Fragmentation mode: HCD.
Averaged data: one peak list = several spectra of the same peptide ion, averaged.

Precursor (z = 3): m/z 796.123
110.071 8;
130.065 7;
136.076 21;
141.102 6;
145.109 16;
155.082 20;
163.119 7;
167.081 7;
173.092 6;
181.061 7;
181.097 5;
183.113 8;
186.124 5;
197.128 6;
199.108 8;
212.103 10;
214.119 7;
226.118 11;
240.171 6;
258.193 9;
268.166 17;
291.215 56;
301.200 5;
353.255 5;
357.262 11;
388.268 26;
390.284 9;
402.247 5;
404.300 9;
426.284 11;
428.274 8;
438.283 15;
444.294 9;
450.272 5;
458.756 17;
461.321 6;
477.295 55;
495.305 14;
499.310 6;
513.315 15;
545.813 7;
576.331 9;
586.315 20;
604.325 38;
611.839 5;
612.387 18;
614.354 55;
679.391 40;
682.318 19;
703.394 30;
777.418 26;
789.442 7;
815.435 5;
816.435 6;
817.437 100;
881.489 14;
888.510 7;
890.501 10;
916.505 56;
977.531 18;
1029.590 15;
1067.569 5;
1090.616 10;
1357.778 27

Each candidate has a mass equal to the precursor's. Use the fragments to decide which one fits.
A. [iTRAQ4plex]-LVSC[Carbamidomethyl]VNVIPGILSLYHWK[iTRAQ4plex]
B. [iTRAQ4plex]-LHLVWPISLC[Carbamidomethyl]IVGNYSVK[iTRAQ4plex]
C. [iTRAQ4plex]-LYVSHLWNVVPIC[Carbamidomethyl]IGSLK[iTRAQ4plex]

A
Matches (b and y ions) = 18 for A, 6 for B and 4 for C.

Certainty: 0.99
Identified fragments:
Imm-H: 110.071
Imm-Y: 136.076
whole tag: 145.109
int PG: 155.082
int VN-CO: 186.124
int VN: 214.119
b1: 258.193
int IPG: 268.166
y1: 291.215
b2: 357.262
b3-H2O: 426.284
b3: 444.294
y2: 477.295
y7^2+: 545.813
a4: 576.331
b4-H2O: 586.315
b4: 604.325
y3: 614.354
y10^2+: 679.391
b5: 703.394
y4: 777.418
a6: 789.442
b6: 817.437
a7: 888.510
y5: 890.501
b7: 916.505
y6: 977.531
b8: 1029.590
y7: 1090.616
y10: 1357.778